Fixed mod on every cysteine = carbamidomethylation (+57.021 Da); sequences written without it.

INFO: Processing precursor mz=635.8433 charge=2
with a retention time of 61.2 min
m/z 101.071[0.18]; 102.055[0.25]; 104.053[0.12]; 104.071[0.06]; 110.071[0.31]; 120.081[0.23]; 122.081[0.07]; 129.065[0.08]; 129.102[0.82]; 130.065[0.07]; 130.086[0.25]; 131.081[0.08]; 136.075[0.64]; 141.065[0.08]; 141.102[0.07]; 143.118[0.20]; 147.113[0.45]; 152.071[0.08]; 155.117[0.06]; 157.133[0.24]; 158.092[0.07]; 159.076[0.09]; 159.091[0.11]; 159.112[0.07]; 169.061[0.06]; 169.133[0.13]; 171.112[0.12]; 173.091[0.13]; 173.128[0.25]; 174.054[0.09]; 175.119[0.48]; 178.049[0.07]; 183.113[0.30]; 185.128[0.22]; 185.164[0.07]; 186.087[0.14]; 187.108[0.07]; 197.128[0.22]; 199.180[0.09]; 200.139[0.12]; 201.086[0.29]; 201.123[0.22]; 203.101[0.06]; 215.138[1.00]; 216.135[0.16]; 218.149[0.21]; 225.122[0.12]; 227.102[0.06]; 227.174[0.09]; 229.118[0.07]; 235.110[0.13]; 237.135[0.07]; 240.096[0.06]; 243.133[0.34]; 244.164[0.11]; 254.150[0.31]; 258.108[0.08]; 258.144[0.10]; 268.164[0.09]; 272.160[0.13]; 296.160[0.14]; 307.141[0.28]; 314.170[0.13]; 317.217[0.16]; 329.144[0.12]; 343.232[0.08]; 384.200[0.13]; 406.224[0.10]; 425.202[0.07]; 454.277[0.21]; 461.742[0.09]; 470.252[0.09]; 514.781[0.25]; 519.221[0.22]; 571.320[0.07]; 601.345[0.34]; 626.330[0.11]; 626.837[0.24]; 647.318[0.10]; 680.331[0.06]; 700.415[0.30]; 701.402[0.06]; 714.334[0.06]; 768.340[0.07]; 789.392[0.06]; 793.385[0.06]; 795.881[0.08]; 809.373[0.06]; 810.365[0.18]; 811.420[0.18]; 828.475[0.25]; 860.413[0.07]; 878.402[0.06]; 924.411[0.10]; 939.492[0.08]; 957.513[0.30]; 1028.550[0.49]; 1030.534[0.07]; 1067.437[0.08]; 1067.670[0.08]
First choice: ELAEQVFHVAK
Est. probability: 0.99
Modifications: none; Formula: C58H91N15O17; Matched intensity: 47%; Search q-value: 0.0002
Assigned peaks:
101.071,imm. Q
102.055,a1
110.071,imm. H
120.081,imm. F
129.102,y1-18
130.086,y1-17
147.113,y1
200.139,y2-18
201.123,y2-17
215.138,a2
218.149,y2
225.122,b2-18
243.133,b2
296.160,b3-18
314.170,b3
317.217,y3
329.144,int AEQ
384.200,int VFH
406.224,y7-17^2
425.202,b4-18
454.277,y4
470.252,y8-18^2
514.781,y9^2
571.320,y10^2
601.345,y5
626.837,precursor-18^2
700.415,y6
828.475,y7
957.513,y8
1028.550,y9

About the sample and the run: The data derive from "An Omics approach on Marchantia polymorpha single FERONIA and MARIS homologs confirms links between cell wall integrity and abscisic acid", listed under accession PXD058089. Species: Marchantia polymorpha. Experimental condition: run type: fraction series; material: thallus with rhizoids; pooled conditions: Tak-1, Tak-2, Mpfer-1, Mpmri-1; extract: strong cation exchange fractionation; fraction: SCX fraction 8. Cleaved with trypsin. Tandem mass spectra were obtained on Q Exactive Plus by means of HCD fragmentation.